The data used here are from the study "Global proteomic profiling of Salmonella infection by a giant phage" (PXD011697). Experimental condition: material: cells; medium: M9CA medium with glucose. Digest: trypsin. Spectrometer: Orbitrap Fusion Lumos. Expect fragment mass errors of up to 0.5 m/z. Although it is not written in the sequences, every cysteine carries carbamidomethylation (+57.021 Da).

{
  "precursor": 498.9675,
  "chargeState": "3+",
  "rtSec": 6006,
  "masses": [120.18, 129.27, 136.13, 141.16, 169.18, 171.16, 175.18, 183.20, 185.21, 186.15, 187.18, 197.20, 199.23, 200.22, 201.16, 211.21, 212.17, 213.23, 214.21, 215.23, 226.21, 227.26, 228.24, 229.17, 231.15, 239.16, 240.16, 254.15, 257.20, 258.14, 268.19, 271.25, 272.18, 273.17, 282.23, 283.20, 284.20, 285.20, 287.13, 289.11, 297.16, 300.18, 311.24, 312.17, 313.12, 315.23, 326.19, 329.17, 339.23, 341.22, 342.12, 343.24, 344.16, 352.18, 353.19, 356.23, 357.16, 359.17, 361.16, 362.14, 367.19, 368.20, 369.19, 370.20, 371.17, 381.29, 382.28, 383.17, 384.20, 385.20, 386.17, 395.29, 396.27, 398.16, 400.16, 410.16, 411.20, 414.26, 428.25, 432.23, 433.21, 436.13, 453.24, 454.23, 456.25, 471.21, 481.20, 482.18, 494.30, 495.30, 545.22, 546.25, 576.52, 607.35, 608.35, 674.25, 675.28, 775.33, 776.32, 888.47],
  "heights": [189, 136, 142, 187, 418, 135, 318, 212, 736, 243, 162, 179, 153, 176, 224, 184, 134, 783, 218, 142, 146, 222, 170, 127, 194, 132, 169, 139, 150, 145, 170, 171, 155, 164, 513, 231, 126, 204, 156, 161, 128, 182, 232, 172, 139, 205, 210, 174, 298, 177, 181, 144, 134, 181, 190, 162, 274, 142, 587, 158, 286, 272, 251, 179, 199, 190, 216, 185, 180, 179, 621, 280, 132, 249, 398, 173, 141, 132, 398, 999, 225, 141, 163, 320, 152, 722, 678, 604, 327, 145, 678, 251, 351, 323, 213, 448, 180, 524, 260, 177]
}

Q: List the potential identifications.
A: {"VLLPALLTEIAGER": 0.99}

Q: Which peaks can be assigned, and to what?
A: y1 = 175.18, y3 = 361.16, y4 = 432.23, y5 = 545.22, y6 = 674.25, y7 = 775.33, y8 = 888.47, b2 = 213.23, b3 = 326.19, b5 = 494.30, b6 = 607.35, y2-NH3 = 287.13, a2 = 185.21, y3 iso1 = 362.14, y4 iso1 = 433.21, b5 iso1 = 495.30, y5 iso1 = 546.25, y6 iso1 = 675.28, y7 iso1 = 776.32

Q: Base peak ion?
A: That peak, m/z 432.23, is y4: the last 4 residues (AGER), charge 1+.

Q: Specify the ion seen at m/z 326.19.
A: Ion: b3. m/z: 326.19. Corresponds to the first 3 residues (VLL), charge 1+.

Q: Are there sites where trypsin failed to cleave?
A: The peptide contains none.

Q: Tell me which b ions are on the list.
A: b2, b3, b5 and b6.